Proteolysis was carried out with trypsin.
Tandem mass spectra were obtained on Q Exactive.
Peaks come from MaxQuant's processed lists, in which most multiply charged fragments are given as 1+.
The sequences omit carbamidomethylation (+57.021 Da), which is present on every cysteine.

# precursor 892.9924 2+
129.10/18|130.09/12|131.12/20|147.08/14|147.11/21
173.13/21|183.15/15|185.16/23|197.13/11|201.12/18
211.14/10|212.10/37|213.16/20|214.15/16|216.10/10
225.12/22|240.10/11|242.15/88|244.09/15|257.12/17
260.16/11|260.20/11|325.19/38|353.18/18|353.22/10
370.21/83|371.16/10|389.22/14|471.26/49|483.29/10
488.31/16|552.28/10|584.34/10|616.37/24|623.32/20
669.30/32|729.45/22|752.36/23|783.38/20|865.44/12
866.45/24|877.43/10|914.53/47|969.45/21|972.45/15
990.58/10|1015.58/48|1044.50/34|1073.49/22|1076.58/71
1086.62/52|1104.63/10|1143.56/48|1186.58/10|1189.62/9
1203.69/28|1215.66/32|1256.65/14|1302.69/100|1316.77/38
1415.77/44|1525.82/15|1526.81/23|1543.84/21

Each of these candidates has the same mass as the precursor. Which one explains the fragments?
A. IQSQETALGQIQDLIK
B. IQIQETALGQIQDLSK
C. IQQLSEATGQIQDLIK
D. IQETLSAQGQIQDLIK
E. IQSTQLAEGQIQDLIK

Answer: C

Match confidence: very high, 99%
Fragment ions:
m/z 147.11: y1
m/z 260.20: y2
m/z 488.31: y4
m/z 616.37: y5
m/z 729.45: y6
m/z 914.53: y8
m/z 1015.58: y9
m/z 1086.62: y10
m/z 1215.66: y11
m/z 1302.69: y12
m/z 1415.77: y13
m/z 1543.84: y14
m/z 242.15: b2
m/z 370.21: b3
m/z 483.29: b4
m/z 129.10: y1-H2O
m/z 130.09: y1-NH3
m/z 1525.82: y14-H2O
m/z 1526.81: y14-NH3
m/z 225.12: b2-NH3
m/z 353.18: b3-NH3
m/z 214.15: a2
m/z 173.13: internal-LS-CO
m/z 201.12: internal-LS
m/z 216.10: internal-QD-CO
m/z 244.09: internal-QD
m/z 257.12: internal-QQ